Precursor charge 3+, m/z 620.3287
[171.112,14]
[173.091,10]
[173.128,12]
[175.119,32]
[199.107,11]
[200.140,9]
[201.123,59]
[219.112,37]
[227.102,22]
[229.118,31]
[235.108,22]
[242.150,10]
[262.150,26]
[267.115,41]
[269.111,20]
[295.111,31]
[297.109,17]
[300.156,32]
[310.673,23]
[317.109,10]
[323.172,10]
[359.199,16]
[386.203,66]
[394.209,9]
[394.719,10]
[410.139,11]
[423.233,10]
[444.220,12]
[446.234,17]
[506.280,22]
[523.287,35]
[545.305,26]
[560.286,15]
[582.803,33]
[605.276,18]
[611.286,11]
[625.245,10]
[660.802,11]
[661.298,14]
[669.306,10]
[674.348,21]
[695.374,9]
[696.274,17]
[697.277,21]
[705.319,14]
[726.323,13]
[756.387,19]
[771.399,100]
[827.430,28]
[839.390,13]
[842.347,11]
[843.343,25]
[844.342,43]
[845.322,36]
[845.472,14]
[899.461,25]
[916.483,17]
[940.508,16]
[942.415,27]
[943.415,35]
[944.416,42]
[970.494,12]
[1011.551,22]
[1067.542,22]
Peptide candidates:
1. ATPPSVAAPPAGAPEVAAER	0.99
Monoisotopic mass: 1857.9585 Da
Precursor error: +3.1 ppm
Intensity explained: 33%
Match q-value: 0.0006
Peptide ends: one end was not made by the enzyme
Residues the ladder does not order: A1-T2, P3-A8, G12-A13, A17-E19
Labelled peaks: 173.09 is b2, 175.12 is y1, 242.15 is a3, 300.16 is int EVA, 323.17 is int PPAG, 386.20 is y7++, 394.21 is int PPAGA, 446.23 is y4, 523.29 is int PPSVAA, 545.31 is y5, 582.80 is y12++, 674.35 is y6, 695.37 is b8, 771.40 is y7, 899.46 is y9, 970.49 is y10, 1067.54 is y11

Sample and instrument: Sample from Nicotiana benthamiana. Recorded for this sample: material: leaf; treatment: biotin labelling; time: 2 h; extract: streptavidin enrichment of biotinylated proteins. Proteolysis was carried out with trypsin. Instrument: Q Exactive; fragmentation: HCD.